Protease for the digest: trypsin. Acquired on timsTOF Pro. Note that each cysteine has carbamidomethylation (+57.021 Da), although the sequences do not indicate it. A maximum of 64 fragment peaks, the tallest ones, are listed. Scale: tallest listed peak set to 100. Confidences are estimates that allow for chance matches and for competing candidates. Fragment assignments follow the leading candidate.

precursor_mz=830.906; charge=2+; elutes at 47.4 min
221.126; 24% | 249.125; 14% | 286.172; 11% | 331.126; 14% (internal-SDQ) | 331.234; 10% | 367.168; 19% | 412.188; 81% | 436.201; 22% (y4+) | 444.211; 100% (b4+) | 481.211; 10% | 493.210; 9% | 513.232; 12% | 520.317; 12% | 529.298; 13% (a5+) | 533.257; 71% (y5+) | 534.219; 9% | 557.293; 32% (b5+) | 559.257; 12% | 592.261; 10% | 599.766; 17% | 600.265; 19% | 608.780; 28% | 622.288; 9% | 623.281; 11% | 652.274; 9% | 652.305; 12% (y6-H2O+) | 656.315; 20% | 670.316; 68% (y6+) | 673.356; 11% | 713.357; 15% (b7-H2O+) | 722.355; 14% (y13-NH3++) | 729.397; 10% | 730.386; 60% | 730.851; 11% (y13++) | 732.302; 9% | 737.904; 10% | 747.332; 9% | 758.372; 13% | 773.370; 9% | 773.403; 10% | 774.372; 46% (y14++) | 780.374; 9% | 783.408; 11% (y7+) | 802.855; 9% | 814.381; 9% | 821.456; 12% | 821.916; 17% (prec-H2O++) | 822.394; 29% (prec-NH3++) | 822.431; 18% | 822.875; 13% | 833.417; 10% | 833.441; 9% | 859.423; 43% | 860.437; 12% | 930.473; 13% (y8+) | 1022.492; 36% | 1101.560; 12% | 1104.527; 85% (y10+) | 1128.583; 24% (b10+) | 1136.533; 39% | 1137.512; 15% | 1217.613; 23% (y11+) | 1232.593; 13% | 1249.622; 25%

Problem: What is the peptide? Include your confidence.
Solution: ISDQISSFIHPSSDK, fairly confident

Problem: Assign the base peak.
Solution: For m/z 444.211, the assignment is b4+: the first 4 residues (ISDQ), charge 1+.

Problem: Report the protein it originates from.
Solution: Uncharacterized protein (EDS130_LOCUS5324, A0A813TMQ2, Adineta ricciae), residues 102 to 116 (shared; other genes: 4).

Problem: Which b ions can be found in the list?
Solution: b4, b5 and b10.

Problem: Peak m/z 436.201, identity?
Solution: m/z 436.201 is due to y4+, that is, the last 4 residues (SSDK), charge 1+.